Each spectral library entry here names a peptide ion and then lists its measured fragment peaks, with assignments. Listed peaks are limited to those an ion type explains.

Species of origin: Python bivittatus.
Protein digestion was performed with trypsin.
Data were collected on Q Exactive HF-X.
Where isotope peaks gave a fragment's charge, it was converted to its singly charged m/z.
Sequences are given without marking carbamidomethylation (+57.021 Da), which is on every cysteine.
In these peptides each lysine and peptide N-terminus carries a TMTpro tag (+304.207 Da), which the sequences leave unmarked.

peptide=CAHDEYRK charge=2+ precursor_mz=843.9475
1686.885: 100 (precursor)
899.527: 10 (y4)
788.368: 7 (b4)
770.484: 6 (y3)
1222.649: 4 (y7)
451.320: 3 (y1)
1151.614: 3 (y6)
465.245: 3 (b1)
917.408: 3 (b5)
305.214: 2 (intact tag)
1014.554: 2 (y5)
536.281: 2 (b2)
673.341: 1 (b3)
1236.570: 1 (b7)
834.939: 1 (precursor-H2O++)
882.500: 1 (y4-NH3)
450.267: 1 (y4++)
Certainty: 0.99

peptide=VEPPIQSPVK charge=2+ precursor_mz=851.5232
1169.722: 100 (y8)
533.326: 75 (b2)
1702.040: 60 (precursor)
647.442: 52 (y3)
404.283: 47 (b1)
451.320: 43 (y1)
734.474: 32 (y4)
305.214: 20 (intact tag)
376.288: 17 (a1)
1072.669: 13 (y7)
968.576: 11 (b6)
840.517: 10 (b5)
862.533: 10 (y5)
523.288: 10 (int PPIQS)
505.331: 10 (a2)
630.379: 9 (b3)
436.256: 9 (int PPIQ)
1055.607: 9 (b7)
845.506: 7 (y5-NH3)
1134.641: 7 (b8-H2O)
1280.756: 7 (y9-H2O)
1151.706: 6 (y8-H2O)
1298.764: 6 (y9)
812.521: 4 (a5)
1251.734: 4 (b9)
1037.595: 4 (b7-H2O)
339.203: 3 (int PIQ)
975.615: 3 (y6)
550.388: 3 (y2)
308.197: 2 (int PPI)
Certainty: 0.99

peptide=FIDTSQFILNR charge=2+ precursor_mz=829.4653
175.119: 100 (y1)
305.214: 100 (intact tag)
120.081: 93 (F immonium)
452.283: 86 (b1)
680.394: 83 (b3)
978.536: 80 (y8)
1093.563: 59 (y9)
424.288: 41 (a1)
565.367: 33 (b2)
272.135: 28 (y2-NH3)
997.536: 28 (b6 13C)
996.533: 27 (b6)
850.463: 26 (b5-H2O)
781.441: 23 (b4)
402.246: 19 (y3)
662.399: 17 (y5)
158.092: 16 (y1-NH3)
112.087: 14 (R-NH3 immonium)
515.330: 14 (y4)
877.486: 14 (y7)
1076.542: 11 (y9-NH3)
790.459: 11 (y6)
Certainty: 0.99

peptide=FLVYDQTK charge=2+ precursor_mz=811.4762
1621.944: 100 (precursor)
565.367: 68 (b2)
452.283: 65 (b1)
664.435: 57 (b3)
942.525: 47 (b5)
451.320: 44 (y1)
958.515: 40 (y5)
680.426: 37 (y3)
305.214: 29 (intact tag)
795.453: 25 (y4)
552.368: 25 (y2)
424.288: 23 (a1)
1057.585: 20 (y6)
827.498: 18 (b4)
1070.583: 14 (b6)
663.398: 14 (y3-NH3)
1170.669: 12 (y7)
636.440: 10 (a3)
537.372: 9 (a2)
799.502: 8 (a4)
1171.635: 8 (b7)
136.076: 4 (Y immonium)
662.416: 4 (y3-H2O)
120.081: 3 (F immonium)
1042.589: 3 (a6)
802.472: 2 (precursor-H2O++)
Certainty: 0.99

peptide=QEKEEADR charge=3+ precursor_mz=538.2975
1612.881: 100 (precursor)
175.119: 53 (y1)
433.273: 18 (b1)
1438.763: 18 (b7)
361.183: 11 (y3)
305.214: 10 (intact tag)
1252.706: 8 (b5)
158.093: 7 (y1-NH3)
1123.666: 5 (b4)
273.120: 5 (y2-NH3)
497.814: 5 (b3++)
490.228: 4 (y4)
112.087: 4 (R-NH3 immonium)
662.376: 4 (b6++)
526.290: 4 (y6++)
405.280: 2 (a1)
344.157: 2 (y3-NH3)
Certainty: 0.99